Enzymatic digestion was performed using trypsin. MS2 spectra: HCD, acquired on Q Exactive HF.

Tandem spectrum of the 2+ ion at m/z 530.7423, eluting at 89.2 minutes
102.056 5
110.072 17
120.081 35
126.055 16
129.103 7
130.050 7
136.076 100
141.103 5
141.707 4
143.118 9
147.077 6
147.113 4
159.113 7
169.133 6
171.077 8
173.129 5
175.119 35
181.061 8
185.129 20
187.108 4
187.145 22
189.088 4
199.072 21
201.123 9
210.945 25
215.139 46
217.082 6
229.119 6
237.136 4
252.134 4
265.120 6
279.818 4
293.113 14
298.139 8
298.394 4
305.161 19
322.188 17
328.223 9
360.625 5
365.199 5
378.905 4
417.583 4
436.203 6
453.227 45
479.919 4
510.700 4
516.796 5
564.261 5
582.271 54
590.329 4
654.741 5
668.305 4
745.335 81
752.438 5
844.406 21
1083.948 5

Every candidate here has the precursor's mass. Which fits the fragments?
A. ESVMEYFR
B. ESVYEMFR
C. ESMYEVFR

Candidate B: ESVYEMFR. The b and y ions that match come to 5 for A, 7 for B and 4 for C.

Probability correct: 99%
Assignments: 175.119 = y1, 322.188 = y2, 453.227 = y3, 582.271 = y4, 745.335 = y5, 844.406 = y6, 217.082 = b2, 305.161 = y2-NH3, 436.203 = y3-NH3, 564.261 = y4-H2O, 199.072 = b2-H2O, 298.139 = b3-H2O, 102.056 = a1, 189.088 = a2, 159.113 = internal-SV-CO, 187.108 = internal-SV, 265.120 = internal-YE-CO, 293.113 = internal-YE, 120.081 = F immonium, 136.076 = Y immonium